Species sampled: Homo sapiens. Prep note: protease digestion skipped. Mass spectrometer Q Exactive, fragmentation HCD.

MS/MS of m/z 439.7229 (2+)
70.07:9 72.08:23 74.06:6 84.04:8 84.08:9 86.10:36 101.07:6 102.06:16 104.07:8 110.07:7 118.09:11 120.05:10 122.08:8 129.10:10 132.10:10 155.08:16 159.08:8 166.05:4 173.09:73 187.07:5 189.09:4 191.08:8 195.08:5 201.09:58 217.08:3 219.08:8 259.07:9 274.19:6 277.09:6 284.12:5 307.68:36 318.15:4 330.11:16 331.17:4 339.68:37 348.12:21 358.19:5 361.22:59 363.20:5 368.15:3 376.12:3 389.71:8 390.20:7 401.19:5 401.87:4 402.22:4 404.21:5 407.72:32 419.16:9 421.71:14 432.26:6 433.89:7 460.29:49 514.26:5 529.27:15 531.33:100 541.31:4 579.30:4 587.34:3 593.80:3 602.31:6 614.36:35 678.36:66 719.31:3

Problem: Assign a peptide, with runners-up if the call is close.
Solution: AEM[+15.9949]AVSRV (99%)

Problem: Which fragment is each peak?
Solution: 72.08 [imm(V)] | 84.04 [imm(E-H2O)] | 102.06 [imm(E)] | 118.09 [y1+] | 173.09 [a2+] | 191.08 [internal M[+15.9949]A-CO] | 201.09 [b2+] | 219.08 [internal M[+15.9949]A] | 259.07 [internal EM[+15.9949]-H2O] | 274.19 [y2+] | 277.09 [internal EM[+15.9949]] | 284.12 [b3-CH4SO+] | 307.68 [y6-CH4SO++] | 318.15 [internal M[+15.9949]AV] | 330.11 [b3-H2O+] | 331.17 [y6-NH3++] | 339.68 [y6++] | 348.12 [b3+] | 361.22 [y3+] | 404.21 [y7++] | 407.72 [prec-CH4SO++] | 419.16 [b4+] | 460.29 [y4+] | 531.33 [y5+] | 614.36 [y6-CH4SO+] | 678.36 [y6+]